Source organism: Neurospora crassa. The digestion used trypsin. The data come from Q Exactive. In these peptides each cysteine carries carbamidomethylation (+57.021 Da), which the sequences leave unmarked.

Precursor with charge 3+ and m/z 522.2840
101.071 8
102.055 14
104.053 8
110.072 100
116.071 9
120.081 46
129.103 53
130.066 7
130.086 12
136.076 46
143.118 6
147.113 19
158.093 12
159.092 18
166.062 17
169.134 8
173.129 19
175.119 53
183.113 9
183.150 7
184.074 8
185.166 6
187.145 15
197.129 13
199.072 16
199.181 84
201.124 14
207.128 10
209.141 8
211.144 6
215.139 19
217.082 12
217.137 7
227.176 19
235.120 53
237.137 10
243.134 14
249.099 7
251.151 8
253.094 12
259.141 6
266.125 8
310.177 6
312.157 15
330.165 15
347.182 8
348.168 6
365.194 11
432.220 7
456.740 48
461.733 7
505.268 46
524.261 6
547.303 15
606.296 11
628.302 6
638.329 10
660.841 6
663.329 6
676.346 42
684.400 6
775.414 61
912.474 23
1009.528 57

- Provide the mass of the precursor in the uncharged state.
  1563.830 Da, obtained as 3 × (m/z − 1.00728).

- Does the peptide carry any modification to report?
  No.

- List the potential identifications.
  LLESLPHVECIVR (0.90)

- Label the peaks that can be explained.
  102.055 (E immonium), 110.072 (H immonium), 158.093 (y1-NH3), 173.129 (SL-CO internal), 175.119 (y1), 183.113 (SL-H2O internal), 183.150 (LP-CO internal), 199.072 (ES-H2O internal), 199.181 (a2), 201.124 (SL internal), 209.141 (HV-CO internal), 211.144 (LP internal), 215.139 (LE-CO internal), 217.082 (ES internal), 227.176 (b2), 235.120 (PH internal), 237.137 (HV internal), 243.134 (LE internal), 330.165 (y5-NH3 2+), 456.740 (y7 2+), 505.268 (y8 2+), 547.303 (y4), 660.841 (y11-H2O 2+), 676.346 (y5), 775.414 (y6), 912.474 (y7), 1009.528 (y8)

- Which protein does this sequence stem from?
  GTP cyclohydrolase II (rib-4, Q1K5V5), residues 138 to 150.